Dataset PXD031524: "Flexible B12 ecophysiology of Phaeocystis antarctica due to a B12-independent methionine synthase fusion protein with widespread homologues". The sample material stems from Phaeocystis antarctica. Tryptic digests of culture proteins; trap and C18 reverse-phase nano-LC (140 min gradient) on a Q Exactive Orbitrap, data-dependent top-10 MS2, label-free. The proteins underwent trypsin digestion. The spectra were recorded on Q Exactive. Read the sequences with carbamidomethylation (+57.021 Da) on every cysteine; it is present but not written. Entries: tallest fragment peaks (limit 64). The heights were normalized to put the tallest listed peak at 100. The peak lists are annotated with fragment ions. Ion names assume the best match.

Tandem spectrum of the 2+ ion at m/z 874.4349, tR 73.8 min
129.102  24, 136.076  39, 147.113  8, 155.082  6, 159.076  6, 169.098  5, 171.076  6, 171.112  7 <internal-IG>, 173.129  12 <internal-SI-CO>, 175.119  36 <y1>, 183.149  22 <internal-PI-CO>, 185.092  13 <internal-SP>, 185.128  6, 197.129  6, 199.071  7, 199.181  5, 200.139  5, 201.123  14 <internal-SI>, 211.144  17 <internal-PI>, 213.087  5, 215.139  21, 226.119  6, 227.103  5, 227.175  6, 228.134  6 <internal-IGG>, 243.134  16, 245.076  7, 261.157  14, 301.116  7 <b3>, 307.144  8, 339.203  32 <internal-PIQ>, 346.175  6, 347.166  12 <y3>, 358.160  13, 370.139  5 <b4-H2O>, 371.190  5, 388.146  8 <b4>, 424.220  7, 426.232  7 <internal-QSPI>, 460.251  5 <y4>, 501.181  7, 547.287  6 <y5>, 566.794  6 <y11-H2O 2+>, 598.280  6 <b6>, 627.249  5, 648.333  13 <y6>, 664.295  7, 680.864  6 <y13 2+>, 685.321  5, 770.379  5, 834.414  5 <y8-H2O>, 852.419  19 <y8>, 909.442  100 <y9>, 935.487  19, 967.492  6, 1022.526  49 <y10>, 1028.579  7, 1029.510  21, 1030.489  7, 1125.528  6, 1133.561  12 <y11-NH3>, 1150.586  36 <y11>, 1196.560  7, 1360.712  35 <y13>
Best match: GDQSPIQIGGFTSIGDR 99%
Modifications: none | Matched intensity: 59% | Bond coverage: 11 of 16 | Protein match: Dynactin subunit 6 (PANT1444_LOCUS11543, A0A7S0EPL1) | Residues: 102-118 | Taxon: Phaeocystis antarctica | Neutral mass: 1746.855 Da | Order not shown by the fragments: G1-Q3, P5-I6, G10-F11, G15-D16